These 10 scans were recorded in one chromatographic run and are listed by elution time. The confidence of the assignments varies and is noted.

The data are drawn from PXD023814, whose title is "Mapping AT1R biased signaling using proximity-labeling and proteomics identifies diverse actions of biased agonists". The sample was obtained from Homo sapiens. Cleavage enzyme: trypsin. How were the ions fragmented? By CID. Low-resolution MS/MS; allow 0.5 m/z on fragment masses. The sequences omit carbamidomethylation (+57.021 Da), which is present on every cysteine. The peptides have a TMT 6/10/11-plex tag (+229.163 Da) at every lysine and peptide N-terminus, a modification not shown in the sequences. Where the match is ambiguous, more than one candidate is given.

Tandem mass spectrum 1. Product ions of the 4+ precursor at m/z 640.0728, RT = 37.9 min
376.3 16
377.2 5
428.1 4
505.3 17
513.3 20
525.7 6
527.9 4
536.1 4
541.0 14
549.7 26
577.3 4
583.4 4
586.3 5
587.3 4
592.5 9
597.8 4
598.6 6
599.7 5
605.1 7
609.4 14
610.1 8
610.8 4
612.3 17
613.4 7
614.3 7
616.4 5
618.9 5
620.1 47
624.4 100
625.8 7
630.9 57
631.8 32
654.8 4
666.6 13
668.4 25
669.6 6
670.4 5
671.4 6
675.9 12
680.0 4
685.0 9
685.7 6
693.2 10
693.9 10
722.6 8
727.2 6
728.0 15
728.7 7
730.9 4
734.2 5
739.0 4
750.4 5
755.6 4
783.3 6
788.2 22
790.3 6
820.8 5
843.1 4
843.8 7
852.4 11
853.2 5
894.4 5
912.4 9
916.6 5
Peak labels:
  376.3 y1
  377.2 y1 13C
  505.3 y2
  513.3 b3
  612.3 b4
  613.4 b4 13C
  668.4 y3
  693.2 b10²⁺
  730.9 y9²⁺
  783.3 y4
  788.2 y10²⁺
  852.4 y11²⁺
  894.4 y5-H2O
  912.4 y5
Suggested sequence: VLAVNQENEHLM[Oxidation]EDYEK plus a sodium ion in place of a proton (+21.982 Da), site not determined
Estimated confidence: 90%
Protein's organism: Homo sapiens | Neutral mass: 2556.262 Da

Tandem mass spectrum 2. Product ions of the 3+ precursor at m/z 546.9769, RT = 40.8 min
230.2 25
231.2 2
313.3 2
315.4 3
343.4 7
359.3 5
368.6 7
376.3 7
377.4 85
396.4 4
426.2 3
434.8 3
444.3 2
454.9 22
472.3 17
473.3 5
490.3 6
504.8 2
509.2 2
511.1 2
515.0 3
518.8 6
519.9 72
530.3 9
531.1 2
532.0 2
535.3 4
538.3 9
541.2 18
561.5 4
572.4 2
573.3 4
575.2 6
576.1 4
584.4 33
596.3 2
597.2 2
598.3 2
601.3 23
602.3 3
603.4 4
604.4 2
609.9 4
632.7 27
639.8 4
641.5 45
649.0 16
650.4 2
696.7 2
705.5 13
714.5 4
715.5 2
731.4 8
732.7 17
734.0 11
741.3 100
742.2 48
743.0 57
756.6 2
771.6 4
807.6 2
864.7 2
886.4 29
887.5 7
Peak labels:
  343.4 b1
  359.3 y1-NH3
  376.3 y1
  377.4 b5-H2O²⁺
  434.8 y5²⁺
  454.9 b6²⁺
  472.3 b2
  490.3 y2
  518.8 b7²⁺
  519.9 y7²⁺
  541.2 precursor-H2O³⁺
  573.3 a3
  584.4 y8²⁺
  601.3 b3
  602.3 b3 13C
  603.4 y3
  604.4 y3 13C
  632.7 b9²⁺
  649.0 y9²⁺
  714.5 y4-NH3
  715.5 y4-NH3 13C
  731.4 y4
Suggested sequence: IEEGLDQINK + a sodium ion in place of a proton (+21.982 Da) (site open)
Estimated confidence: 90%
Protein's organism: Homo sapiens | Neutral mass: 1637.909 Da

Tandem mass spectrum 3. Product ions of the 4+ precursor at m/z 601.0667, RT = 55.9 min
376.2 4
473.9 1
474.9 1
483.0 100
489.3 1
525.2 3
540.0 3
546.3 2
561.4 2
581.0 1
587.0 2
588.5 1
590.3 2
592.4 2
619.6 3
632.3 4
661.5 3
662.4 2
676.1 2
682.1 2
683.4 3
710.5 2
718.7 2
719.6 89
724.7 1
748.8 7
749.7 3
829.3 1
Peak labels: none
Suggested sequence: unidentified
Neutral mass: 2400.238 Da

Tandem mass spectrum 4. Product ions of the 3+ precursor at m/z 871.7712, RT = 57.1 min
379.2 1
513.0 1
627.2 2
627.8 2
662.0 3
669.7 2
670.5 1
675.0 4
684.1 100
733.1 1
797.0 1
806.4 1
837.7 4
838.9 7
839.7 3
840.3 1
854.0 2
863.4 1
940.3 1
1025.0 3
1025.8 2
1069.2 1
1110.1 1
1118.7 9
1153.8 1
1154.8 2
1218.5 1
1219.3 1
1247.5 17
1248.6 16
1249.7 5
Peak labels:
  675.0 b10-H2O²⁺
  684.1 b10²⁺
  837.7 b13²⁺
  1025.0 b16²⁺
  1247.5 y11
  1248.6 y11 13C
Suggested sequence: ERPEAPDQTLPPLNNFSVAEC
Estimated confidence: 90%
Theoretical neutral mass: 2612.2744 Da | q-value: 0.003 | Protein's organism: Homo sapiens | Neutral mass: 2612.292 Da | Specificity: one end was not made by the enzyme

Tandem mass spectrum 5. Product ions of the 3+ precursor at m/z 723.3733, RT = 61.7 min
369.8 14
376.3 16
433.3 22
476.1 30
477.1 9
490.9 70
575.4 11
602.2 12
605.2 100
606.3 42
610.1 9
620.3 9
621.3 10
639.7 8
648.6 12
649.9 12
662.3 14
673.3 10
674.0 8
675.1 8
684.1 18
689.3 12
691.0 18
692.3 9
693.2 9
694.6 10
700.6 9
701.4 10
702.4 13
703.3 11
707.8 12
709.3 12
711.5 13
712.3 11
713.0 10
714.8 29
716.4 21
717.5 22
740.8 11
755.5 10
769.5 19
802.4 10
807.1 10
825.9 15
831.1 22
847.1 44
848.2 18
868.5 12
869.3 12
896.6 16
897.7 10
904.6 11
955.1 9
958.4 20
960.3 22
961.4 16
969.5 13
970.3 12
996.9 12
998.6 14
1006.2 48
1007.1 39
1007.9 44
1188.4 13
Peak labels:
  376.3 y1
  433.3 y2
  476.1 b2
  477.1 b2 13C
  575.4 b3
  605.2 y9²⁺
  662.3 y10²⁺ or b10²⁺
  689.3 b4
  691.0 y11²⁺
  716.4 y5
  717.5 precursor-H2O³⁺
  755.5 b12²⁺
  847.1 y14²⁺
  868.5 b14²⁺
  904.6 y15²⁺
  958.4 y7
  960.3 b7
  961.4 b7 13C
Suggested sequence: MDVNVGDIDIEGPEGK, carrying a sodium ion in place of a proton (+21.982 Da) at an undetermined site
Estimated confidence: 90%
Protein's organism: Homo sapiens | Neutral mass: 2167.098 Da

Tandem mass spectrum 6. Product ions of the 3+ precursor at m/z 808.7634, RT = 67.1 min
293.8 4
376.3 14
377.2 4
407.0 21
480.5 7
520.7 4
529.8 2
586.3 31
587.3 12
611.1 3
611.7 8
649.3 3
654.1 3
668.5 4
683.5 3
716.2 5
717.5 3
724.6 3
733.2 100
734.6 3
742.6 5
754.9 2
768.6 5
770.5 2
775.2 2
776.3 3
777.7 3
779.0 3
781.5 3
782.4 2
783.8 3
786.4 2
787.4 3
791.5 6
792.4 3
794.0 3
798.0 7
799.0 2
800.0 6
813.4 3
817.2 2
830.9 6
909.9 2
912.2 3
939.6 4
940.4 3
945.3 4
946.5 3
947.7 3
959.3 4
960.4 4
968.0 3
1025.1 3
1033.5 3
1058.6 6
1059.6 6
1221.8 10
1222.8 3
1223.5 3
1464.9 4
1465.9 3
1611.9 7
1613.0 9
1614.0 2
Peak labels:
  376.3 y1
  377.2 y1 13C
  407.0 y5²⁺
  586.3 y3
  587.3 y3 13C
  668.5 b9²⁺
  683.5 y9²⁺
  733.2 b10²⁺
  968.0 b14²⁺
  1033.5 y15²⁺
  1058.6 b7
  1221.8 b8
  1222.8 b8 13C
  1611.9 b11
Suggested sequence: QETEVELYNEFPEPIK at M+1
Estimated confidence: 25%
Not ruled out: QETEVELYN[Deamidated]EFPEPIK (prob. 5%); Q[Deamidated]ETEVELYNEFPEPIK (prob. 5%); something else (prob. 65%)
Neutral mass: 2423.268 Da (M+1 peak)

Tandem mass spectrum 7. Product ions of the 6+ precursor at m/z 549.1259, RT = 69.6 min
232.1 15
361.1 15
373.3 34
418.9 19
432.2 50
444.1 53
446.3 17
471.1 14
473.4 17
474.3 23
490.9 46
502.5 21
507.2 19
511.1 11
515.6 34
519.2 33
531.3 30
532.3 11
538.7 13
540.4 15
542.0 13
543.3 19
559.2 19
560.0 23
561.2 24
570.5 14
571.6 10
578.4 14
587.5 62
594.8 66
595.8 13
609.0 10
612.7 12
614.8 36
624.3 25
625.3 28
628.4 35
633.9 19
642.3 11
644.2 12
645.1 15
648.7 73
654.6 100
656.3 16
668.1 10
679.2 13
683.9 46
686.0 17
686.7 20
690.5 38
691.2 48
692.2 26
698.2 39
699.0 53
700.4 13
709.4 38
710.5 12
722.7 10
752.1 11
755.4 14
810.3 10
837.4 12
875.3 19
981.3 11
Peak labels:
  232.1 y2
  361.1 y3
  418.9 b5²⁺
  432.2 y4
  471.1 b2
  490.9 y9²⁺
  515.6 y14³⁺
  519.2 b7²⁺
  531.3 y5
  532.3 y5 13C
  561.2 y15³⁺
  570.5 b3
  594.8 y16³⁺
  609.0 y11²⁺
  633.9 b9²⁺
  668.1 y6
  981.3 b15²⁺
Suggested sequence: LQVEHTVTEEITDVDLVHAQIHVAEGR and a sodium ion in place of a proton (+21.982 Da), position not fixed by the fragments
Estimated confidence: 90%
Protein's organism: Homo sapiens | Neutral mass: 3288.712 Da

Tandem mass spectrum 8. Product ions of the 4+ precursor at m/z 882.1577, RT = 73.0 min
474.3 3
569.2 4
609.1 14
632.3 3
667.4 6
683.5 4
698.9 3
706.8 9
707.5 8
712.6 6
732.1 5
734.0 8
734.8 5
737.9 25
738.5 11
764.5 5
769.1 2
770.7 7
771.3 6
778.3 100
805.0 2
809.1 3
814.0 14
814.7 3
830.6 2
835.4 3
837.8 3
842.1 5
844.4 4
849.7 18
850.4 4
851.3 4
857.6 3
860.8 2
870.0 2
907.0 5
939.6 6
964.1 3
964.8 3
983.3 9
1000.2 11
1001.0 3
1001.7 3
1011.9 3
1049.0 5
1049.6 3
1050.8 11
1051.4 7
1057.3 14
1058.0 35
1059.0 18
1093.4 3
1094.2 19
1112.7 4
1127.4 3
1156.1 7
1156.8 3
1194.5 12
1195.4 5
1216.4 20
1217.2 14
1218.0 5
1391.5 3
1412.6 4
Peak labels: none
Suggested sequence: no peptide assigned
Neutral mass: 3524.602 Da

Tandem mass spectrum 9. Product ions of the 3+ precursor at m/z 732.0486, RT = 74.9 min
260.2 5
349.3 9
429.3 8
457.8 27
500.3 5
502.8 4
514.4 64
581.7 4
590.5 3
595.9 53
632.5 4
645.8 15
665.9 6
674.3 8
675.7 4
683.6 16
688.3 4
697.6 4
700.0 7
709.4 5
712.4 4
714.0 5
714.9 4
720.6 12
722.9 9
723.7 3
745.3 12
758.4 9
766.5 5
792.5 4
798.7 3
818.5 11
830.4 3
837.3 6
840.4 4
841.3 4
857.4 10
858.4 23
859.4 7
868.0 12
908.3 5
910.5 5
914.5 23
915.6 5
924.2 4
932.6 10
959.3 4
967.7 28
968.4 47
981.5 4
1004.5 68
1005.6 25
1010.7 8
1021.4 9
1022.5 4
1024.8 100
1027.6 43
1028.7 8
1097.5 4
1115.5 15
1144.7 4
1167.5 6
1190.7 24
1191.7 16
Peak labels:
  260.2 y2
  457.8 b7²⁺
  514.4 b8²⁺
  595.9 b9²⁺
  758.4 b5
  818.5 b13²⁺ or y7-H2O
  857.4 b6
  868.0 b14²⁺
  914.5 b7
  915.6 b7 13C
  932.6 b15²⁺
  968.4 b16²⁺
  1004.5 y9
  1005.6 y9 13C
  1024.8 b17²⁺
  1027.6 b8
  1028.7 b8 13C
  1167.5 y10
  1190.7 b9
  1191.7 b9 13C
Suggested sequence: LDN[Deamidated]GQVGLYPANYVEAIQ
Estimated confidence: 85%
Not ruled out: LDNGQ[Deamidated]VGLYPANYVEAIQ (prob. 5%)
Theoretical neutral mass: 2193.1157 Da | Protein's organism: Homo sapiens | Neutral mass: 2193.124 Da

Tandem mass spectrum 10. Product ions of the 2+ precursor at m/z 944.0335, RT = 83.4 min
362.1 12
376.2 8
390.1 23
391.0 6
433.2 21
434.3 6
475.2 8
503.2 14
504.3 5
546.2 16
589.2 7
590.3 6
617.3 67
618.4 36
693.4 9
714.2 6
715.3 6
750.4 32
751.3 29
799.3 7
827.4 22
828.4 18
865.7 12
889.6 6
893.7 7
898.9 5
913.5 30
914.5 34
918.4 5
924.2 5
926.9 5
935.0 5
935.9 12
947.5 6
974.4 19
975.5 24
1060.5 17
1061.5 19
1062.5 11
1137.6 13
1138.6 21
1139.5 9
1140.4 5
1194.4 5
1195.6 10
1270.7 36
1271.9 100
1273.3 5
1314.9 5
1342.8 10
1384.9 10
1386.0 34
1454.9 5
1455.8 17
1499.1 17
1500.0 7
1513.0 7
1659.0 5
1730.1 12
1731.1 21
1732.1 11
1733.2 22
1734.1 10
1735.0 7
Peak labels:
  362.1 a1
  376.2 y1
  390.1 b1
  391.0 b1 13C
  433.2 y2
  434.3 y2 13C
  475.2 a2
  503.2 b2
  504.3 b2 13C
  546.2 y3
  589.2 a3
  617.3 b3
  618.4 b3 13C
  693.4 y4
  714.2 b4
  750.4 y5
  799.3 a5
  827.4 b5
  913.5 y6
  935.0 precursor-H2O²⁺
  974.4 b6
  1060.5 y7
  1137.6 b7
  1194.4 b8
  1270.7 y9
  1384.9 y10
  1454.9 b10
Suggested sequence: CLNPLFYGFLGK
Estimated confidence: 99%
Theoretical neutral mass: 1886.0530 Da | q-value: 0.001 | Protein's organism: Homo sapiens | Neutral mass: 1886.052 Da | Specificity: one end was not made by the enzyme